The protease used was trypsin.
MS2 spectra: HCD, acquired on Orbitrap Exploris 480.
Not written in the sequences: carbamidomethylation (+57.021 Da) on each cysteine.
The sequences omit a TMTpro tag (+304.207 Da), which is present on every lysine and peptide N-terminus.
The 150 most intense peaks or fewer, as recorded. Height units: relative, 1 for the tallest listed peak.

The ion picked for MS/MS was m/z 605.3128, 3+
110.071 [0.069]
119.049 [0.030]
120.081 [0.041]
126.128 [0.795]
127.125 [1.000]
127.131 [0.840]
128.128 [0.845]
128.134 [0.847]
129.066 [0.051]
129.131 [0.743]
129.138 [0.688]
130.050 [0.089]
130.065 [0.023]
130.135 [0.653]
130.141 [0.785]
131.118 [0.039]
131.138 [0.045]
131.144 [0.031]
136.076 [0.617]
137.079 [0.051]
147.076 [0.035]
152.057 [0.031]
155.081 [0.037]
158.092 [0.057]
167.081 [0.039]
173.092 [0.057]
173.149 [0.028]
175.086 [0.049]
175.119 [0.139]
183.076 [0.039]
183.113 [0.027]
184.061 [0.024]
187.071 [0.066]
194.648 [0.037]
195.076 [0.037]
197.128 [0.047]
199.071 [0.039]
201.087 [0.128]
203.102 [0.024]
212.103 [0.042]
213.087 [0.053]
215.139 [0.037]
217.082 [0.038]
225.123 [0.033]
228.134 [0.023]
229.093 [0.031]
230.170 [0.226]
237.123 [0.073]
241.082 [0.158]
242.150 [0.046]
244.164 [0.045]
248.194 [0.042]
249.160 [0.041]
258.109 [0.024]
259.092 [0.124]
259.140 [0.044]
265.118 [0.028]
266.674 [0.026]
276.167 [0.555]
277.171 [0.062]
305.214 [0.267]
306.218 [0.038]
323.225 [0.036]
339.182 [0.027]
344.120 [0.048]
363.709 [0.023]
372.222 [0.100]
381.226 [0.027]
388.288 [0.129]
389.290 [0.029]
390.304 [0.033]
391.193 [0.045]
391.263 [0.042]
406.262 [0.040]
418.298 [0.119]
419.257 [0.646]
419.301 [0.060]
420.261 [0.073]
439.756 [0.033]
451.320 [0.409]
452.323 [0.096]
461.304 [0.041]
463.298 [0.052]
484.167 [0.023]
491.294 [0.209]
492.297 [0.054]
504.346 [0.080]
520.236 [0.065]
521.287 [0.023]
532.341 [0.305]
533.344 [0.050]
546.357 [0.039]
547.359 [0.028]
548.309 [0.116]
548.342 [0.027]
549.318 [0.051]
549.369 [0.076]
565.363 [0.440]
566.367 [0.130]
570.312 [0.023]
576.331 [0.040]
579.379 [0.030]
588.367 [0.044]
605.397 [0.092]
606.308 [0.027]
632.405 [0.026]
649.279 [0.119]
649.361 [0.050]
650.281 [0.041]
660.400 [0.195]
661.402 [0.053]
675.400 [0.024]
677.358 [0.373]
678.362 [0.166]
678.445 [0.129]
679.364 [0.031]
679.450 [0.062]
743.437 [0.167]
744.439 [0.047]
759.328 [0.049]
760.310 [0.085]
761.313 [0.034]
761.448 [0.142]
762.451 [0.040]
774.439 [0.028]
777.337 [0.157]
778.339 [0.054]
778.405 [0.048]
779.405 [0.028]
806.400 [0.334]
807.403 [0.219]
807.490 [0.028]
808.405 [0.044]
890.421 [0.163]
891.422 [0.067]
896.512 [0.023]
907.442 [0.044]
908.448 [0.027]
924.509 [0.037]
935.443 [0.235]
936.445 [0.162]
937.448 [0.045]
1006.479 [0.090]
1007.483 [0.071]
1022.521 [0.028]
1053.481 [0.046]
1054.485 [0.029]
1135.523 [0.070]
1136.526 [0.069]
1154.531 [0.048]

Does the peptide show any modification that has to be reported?
No, none to report.

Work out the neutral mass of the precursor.
The calculation (m/z − 1.00728) × 3 returns 1812.917 Da.

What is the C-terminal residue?
Residue: arginine (R).

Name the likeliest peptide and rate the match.
* NLQTYLQEEDTR (confidence 99%)

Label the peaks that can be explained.
127.13 is tag reporter, 128.13 is tag reporter, 128.13 is tag reporter, 127.13 is tag reporter, 126.13 is tag reporter, 130.14 is tag reporter, 129.13 is tag reporter, 129.14 is tag reporter, 130.14 is tag reporter, 419.26 is b1, 136.08 is imm Y, 276.17 is y2, 532.34 is b2, 305.21 is tag ion, 660.40 is b3, 743.44 is b4-H2O, 890.42 is y7, 777.34 is y6, 761.45 is b4, 175.12 is y1, 649.28 is y5, 760.31 is y6-NH3, 504.35 is a2, 420.26 is b1 isotope, 891.42 is y7 isotope, 520.24 is y4, 277.17 is y2 isotope, 158.09 is y1-NH3, 778.34 is y6 isotope, 661.40 is b3 isotope, 137.08 is imm Y isotope, 533.34 is b2 isotope, 759.33 is y6-H2O, 1154.53 is y9, 744.44 is b4-H2O isotope, 1053.48 is y8, 391.19 is y3, 131.14 is tag reporter, 259.14 is y2-NH3, 391.26 is a1, 650.28 is y5 isotope, 762.45 is b4 isotope, 306.22 is tag ion isotope, 924.51 is b5, 761.31 is y6-NH3 isotope, 131.14 is tag reporter, 1054.49 is y8 isotope, 632.41 is a3, 896.51 is a5
Probable co-eluting peptide: WGEEEAELNK (3+), giving 451.32 is y1, 565.36 is y2, 677.36 is b3, 678.45 is y3, 806.40 is b4, 807.49 is y4, 935.44 is b5, 1006.48 is b6, 1135.52 is b7